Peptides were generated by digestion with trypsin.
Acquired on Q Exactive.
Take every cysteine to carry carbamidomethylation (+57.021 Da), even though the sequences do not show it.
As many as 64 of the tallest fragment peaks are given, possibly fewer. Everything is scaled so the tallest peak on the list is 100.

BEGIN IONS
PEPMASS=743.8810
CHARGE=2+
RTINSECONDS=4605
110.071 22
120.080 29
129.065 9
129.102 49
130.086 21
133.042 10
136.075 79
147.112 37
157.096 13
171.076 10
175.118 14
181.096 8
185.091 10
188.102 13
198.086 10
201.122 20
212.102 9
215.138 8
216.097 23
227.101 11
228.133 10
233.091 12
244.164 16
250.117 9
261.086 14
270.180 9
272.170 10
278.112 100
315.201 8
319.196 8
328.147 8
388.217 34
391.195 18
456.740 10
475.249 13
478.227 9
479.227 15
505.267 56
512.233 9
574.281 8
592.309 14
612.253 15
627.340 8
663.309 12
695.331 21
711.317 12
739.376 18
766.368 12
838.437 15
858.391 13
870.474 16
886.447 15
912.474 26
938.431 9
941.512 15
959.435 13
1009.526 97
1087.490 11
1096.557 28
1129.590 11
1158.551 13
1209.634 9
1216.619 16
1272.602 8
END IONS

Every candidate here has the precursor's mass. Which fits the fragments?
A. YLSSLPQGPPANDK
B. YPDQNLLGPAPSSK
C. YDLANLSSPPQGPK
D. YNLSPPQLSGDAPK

YNLSPPQLSGDAPK, choice D. b and y ions matched to peaks: 1 for A, 1 for B, 2 for C and 13 for D.

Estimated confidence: 99%
Fragment ions: 129.10 [y1-H2O]; 130.09 [y1-NH3]; 136.08 [imm(Y)]; 147.11 [y1]; 157.10 [int. SP-CO]; 185.09 [int. SP]; 201.12 [int. LS]; 228.13 [int. NL]; 244.16 [y2]; 250.12 [a2]; 261.09 [b2-NH3]; 278.11 [b2]; 315.20 [y3]; 391.20 [b3]; 456.74 [y9(2+)]; 478.23 [b4]; 505.27 [y10(2+)]; 574.28 [y6]; 912.47 [y9]; 1009.53 [y10]; 1096.56 [y11]; 1209.63 [y12]
Probable co-eluting peptide: NTNGSQFFLCTAK, charge 2, m/z 744.35; its peaks: 216.10 [b2]; 319.20 [y3]; 479.23 [y4]; 592.31 [y5]; 739.38 [y6]; 886.45 [y7]; 1158.55 [y10]; 1272.60 [y11]